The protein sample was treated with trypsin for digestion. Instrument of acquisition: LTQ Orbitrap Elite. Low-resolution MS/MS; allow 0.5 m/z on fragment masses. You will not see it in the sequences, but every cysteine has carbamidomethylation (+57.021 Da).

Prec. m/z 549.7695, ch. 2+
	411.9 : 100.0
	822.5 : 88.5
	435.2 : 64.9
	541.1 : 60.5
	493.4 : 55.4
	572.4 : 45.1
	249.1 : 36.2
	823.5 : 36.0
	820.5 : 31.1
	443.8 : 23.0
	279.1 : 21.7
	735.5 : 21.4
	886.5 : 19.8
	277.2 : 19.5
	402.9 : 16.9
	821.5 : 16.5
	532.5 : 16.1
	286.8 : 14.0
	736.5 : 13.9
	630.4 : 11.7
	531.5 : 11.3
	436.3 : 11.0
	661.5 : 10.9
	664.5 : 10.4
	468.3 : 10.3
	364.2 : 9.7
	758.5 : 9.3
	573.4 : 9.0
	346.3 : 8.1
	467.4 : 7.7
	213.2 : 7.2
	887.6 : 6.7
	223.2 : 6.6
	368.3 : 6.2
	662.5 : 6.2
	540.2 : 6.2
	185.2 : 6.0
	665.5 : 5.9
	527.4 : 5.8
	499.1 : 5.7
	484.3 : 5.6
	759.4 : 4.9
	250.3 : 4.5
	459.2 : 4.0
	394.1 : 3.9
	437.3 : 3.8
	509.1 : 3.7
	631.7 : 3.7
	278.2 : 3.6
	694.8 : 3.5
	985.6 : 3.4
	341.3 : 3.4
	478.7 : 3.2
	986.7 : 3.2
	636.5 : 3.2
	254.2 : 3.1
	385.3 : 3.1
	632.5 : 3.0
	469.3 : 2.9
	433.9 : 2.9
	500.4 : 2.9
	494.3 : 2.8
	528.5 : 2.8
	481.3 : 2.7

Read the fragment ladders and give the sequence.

Charge 2+ and m/z 549.7695 put the neutral mass of the precursor at 1097.524 Da.

y-ion series, C-terminus onward, starting at 19.018 (water plus a proton):
y2 279.1: +260.1 = possibly E + M, or F + L/I, or L/I + M(+15.99), or P + Y (order not shown)
y3 435.2: +156.1 = R
y4 572.4: +137.2 = H
y5 735.5: +163.1 = Y
y6 822.5: +87.0 = S
y7 985.6: +163.1 = Y
Between the last y ion and the whole peptide (MH+): 112.9 = L/I

b ions: N-terminus first, starting mass one proton (1.007):
b2 277.2: +276.2 = possibly E + F, or E + M(+15.99), or L/I + Y (order not shown)
b3 364.2: +87.0 = S
b4 527.4: +163.2 = Y
b5 664.5: +137.1 = H
b6 820.5: +156.0 = R
From the last b ion to the whole peptide (MH+ - H2O): 260.0 = possibly E + M, or F + L/I, or L/I + M(+15.99), or P + Y (order not shown)

These steps get as far as LYSYHR(260.1 Da), leaving the gaps open. Leu and Ile weigh the same, so both are written L.

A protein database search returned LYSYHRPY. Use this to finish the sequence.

260.1: PY, 260.116 by calculation
The whole peptide comes to 1097.529 Da, against 1097.524 measured.

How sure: secure, 99%
Ions assigned:
a2: 249.1
b2: 277.2
y2: 279.1
y4++: 286.8
b3-H2O: 346.3
b3: 364.2
y5++: 368.3
y6-H2O++: 402.9
y6++: 411.9
y3: 435.2
y3 iso1: 436.3
y7++: 493.4
b4: 527.4
parent-H2O++: 541.1
y4: 572.4
y4 iso1: 573.4
b5: 664.5
b5 iso1: 665.5
y5: 735.5
b6: 820.5
b6 iso1: 821.5
y6: 822.5
y6 iso1: 823.5
y7: 985.6